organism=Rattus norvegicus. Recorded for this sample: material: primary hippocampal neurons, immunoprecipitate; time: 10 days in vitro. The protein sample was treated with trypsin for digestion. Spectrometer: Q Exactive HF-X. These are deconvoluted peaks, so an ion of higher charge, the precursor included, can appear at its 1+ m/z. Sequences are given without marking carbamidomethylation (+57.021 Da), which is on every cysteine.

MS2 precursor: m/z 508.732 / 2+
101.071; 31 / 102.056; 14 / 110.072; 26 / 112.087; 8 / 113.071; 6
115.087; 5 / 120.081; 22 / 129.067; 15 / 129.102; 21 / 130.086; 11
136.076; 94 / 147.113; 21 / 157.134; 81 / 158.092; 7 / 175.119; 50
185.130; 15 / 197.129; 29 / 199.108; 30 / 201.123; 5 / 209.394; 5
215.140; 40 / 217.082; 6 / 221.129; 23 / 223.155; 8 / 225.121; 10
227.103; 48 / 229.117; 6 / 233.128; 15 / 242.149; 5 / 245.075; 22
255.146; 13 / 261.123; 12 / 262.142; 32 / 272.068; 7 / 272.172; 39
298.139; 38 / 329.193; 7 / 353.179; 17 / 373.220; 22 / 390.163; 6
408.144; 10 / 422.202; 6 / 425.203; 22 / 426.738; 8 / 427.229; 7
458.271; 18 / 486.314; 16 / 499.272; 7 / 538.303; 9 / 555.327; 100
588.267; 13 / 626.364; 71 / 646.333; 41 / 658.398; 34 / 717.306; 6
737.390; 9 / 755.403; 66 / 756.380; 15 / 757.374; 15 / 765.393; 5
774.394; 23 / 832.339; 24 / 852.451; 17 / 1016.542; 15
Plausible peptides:
1. ALDEYYDK (0.99)
Modifications: none; Elemental formula: C46H65N9O17; Share of listed intensity explained: 25%; Backbone bonds with an ion: 6 of 7; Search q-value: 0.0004; Protein match: V-type proton ATPase catalytic subunit A (Atp6v1a, A0A1W2Q641); Organism: Rattus norvegicus; Order not fixed by the main ion series: A1-L2
Peak annotations: {"147.113": "y1+", "262.142": "y2+", "425.203": "y3+", "588.267": "y4+", "717.306": "y5+", "832.339": "y6+", "185.130": "b2+", "129.102": "y1-H2O+", "130.086": "y1-NH3+", "157.134": "a2+", "102.056": "E immonium", "136.076": "Y immonium"}